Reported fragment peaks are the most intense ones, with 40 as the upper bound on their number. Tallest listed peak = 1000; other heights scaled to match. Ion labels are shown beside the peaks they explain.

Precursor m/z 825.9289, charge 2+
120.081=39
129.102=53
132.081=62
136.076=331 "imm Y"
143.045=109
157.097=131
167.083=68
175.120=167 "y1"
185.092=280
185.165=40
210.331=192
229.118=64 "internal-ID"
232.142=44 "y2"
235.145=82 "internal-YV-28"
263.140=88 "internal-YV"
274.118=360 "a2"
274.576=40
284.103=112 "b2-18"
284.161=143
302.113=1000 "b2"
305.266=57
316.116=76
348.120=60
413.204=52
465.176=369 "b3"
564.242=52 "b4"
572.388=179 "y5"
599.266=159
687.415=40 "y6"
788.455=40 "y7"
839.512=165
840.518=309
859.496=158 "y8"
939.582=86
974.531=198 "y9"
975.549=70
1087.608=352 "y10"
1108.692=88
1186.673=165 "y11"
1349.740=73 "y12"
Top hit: DWYVIDATDKVLGR
How sure: 0.99
PTMs: none
Elemental formula: C75H115N19O23
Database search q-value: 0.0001
From protein: Large ribosomal subunit protein uL13 (rplM, Q0KED9)
Protein positions: 14-27
Taxon: Cupriavidus necator
Residues whose order the peaks leave open: D1-W2, K10-L12

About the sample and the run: This one is from Cupriavidus necator H16. Sample conditions: strain: Re2058/pCB113 (derived from H16); material: promoter pull-down eluate from crude protein extract; medium: mineral salts medium with canola oil and urea; treatment: promoter DNA pull-down. enzyme=trypsin. MS used: Q Exactive HF. Fragments with a clear isotope pattern were recalculated as singly charged ions.